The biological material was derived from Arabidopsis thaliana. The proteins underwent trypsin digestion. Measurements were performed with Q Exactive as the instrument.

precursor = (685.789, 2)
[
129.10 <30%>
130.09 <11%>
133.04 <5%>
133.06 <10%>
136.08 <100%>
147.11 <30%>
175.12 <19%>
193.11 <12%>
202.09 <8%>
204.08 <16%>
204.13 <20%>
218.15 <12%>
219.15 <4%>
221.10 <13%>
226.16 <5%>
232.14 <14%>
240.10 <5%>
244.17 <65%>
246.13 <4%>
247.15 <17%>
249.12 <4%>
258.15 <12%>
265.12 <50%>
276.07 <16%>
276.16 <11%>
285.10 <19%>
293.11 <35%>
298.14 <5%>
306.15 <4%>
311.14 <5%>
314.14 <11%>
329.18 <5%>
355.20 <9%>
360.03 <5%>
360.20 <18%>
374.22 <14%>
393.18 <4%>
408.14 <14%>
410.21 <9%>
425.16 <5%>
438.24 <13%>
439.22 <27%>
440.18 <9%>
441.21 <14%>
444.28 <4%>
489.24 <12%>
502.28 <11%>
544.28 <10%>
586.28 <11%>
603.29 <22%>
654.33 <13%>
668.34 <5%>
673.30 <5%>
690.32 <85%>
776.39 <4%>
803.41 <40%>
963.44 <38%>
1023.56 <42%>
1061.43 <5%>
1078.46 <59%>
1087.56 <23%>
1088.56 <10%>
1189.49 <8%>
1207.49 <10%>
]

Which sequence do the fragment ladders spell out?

The precursor ion (m/z 685.789, charge 2+) has a neutral mass of 1369.563 Da.

y ions in order from the C-terminus, measured from water plus a proton (19.018):
y1 175.12: +156.10 = R
y2 232.14: +57.02 = G
y3 360.20: +128.06 = Q
y4 489.24: +129.04 = E
y5 603.29: +114.05 = N
y6 690.32: +87.03 = S
y7 803.41: +113.09 = L/I
y8 963.44: +160.03 = C(+57.02)
y9 1078.46: +115.02 = a mass that would fit D
y10 1207.49: +129.03 = E
From the final y ion to the whole peptide (MH+): 163.08 = Y

We read the b series from the N-terminus, starting from a proton (1.007):
b2 293.11: +292.10 = a gap consistent with E + Y
b3 408.14: +115.03 = a mass that would fit D

Result: YE(115.03 Da)C[+57.0215]LSNEQGR, incomplete where a mass is shown. Mass does not tell L from I, so L stands for either.

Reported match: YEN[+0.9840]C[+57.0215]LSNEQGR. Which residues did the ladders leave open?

Gap 115.03 -> N[+0.9840] (115.027)
Calculated mass 1369.557 Da; observed 1369.563 Da.

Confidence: firm
Labelled peaks: imm. C(cam) (133.04); imm. Y (136.08); y1 (175.12); y2 (232.14); a2 (265.12); int. N[+0.9840]C[+57.0215] (276.07); b2 (293.11); y3 (360.20); b3 (408.14); y4 (489.24); y5 (603.29); y6-17 (673.30); y6 (690.32); y7 (803.41); y8 (963.44); y9-17 (1061.43); y9 (1078.46); y10-18 (1189.49); y10 (1207.49)